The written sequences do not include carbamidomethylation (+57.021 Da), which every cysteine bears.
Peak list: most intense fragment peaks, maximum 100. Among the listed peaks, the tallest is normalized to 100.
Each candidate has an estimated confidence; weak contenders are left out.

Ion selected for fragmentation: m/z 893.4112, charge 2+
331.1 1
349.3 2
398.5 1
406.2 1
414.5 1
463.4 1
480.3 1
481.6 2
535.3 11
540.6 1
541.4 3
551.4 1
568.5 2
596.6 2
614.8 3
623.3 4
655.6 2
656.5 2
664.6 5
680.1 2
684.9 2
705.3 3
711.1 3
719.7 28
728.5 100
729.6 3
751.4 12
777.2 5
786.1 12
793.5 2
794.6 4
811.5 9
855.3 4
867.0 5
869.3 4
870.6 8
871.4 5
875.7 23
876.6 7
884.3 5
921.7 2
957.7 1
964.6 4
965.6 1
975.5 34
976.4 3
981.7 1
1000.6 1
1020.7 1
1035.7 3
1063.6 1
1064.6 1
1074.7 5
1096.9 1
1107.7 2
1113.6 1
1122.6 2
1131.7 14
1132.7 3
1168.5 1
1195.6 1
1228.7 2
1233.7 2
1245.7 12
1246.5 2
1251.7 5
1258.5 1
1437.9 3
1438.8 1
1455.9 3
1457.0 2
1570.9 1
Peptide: SQDPINGVSHSEWSSR
Confidence in the match: 99%
Chemical formula: C74H112N24O28; Backbone bonds with an ion: 11 of 15; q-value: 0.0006; From protein: Haloacid dehalogenase-like hydrolase (NWMN_2054, A0A0H3K9Q4); Organism: Staphylococcus aureus; Precursor neutral mass: 1784.808 Da
Annotated peaks: 349.3 [y3] | 535.3 [y4] | 664.6 [y5] | 751.4 [y6] | 975.5 [y8] | 1074.7 [y9] | 1131.7 [y10] | 1245.7 [y11] | 623.3 [y11 2+] | 680.1 [y12 2+] | 1455.9 [y13] | 728.5 [y13 2+] | 786.1 [y14 2+] | 541.4 [b5] | 811.5 [b8] | 1035.7 [b10] | 1122.6 [b11] | 1251.7 [b12] | 1228.7 [y11-NH3] | 793.5 [b8-H2O] | 794.6 [b8-NH3] | 1233.7 [b12-H2O] | 719.7 [b13 2+ or y13-H2O 2+] | 976.4 [y8 M+1] | 1132.7 [y10 M+1] | 1246.5 [y11 M+1] | 1457.0 [y13 M+1]

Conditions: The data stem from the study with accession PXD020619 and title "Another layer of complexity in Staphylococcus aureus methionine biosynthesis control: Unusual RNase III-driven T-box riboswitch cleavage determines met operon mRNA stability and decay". The sample under study is from Staphylococcus aureus subsp. aureus str. Newman. Recorded for this sample: strain: Newman; material: cells; medium: chemically defined medium without methionine; treatment: methionine addition after methionine deprivation; dose: 10 mM methionine. Proteins were proteolysed with trypsin. The fragment scans are low resolution (about ±0.5 m/z).